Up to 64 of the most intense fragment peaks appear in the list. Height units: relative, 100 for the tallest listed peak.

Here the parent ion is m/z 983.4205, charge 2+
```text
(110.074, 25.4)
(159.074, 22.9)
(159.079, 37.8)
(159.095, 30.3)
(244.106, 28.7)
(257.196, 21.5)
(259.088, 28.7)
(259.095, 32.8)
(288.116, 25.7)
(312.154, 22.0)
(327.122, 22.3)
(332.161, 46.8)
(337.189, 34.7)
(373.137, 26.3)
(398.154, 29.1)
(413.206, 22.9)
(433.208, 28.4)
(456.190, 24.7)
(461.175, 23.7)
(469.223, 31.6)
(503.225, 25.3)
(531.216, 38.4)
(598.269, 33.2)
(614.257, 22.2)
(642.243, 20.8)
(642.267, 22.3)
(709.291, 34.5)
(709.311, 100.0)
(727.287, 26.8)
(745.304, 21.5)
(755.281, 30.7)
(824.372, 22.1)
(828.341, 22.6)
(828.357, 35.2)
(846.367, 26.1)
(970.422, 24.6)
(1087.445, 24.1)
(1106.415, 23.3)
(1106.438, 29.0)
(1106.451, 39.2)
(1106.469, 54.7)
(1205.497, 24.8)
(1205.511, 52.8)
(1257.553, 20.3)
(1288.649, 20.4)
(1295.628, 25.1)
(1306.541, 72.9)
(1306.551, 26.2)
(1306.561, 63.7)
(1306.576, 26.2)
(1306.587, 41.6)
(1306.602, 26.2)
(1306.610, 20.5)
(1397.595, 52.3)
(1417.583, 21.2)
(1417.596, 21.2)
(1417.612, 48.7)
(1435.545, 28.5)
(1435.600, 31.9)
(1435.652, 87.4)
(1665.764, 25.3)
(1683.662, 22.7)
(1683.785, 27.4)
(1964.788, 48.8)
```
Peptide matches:
#1 TGEGWETVEMHPAYTEE | firm, 99%
Modifications: none
Share of listed intensity explained: 37%
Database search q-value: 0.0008
From protein: Nucleobindin-1 (NUCB1, Q02818)
Residues the ladder does not order: T1-G2, G4-W5, E9-M10, P12-E17
Fragment ions: 709.311 y6, 846.367 y7, 1106.451 y9, 1205.511 y10, 1306.561 y11, 1435.600 y12, 159.074 b2, 288.116 b3, 531.216 b5, 1257.553 b11, 259.095 y2-H2O, 828.357 y7-H2O, 1417.596 y12-H2O, 709.291 y12-H2O++, 327.122 b4-H2O, 642.243 b6-H2O, 503.225 a5, 332.161 internal PAY, 398.154 internal EMH, 433.208 internal PAYT, 469.223 internal HPAY, 110.074 imm H

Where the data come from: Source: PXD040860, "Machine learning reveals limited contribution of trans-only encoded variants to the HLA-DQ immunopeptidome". Sample: Homo sapiens. Sample details: run type: fraction series; strain: IHW09100; material: HLA-homozygous B lymphoblastoid cells; medium: RPMI with 15% fetal bovine serum and sodium pyruvate; extract: HLA-DQ-bound peptides (SPVL3 antibody affinity eluate); fraction: RP-HPLC fraction 21. Note that the peptides were measured with no protease digestion. Instrument | TripleTOF 5600.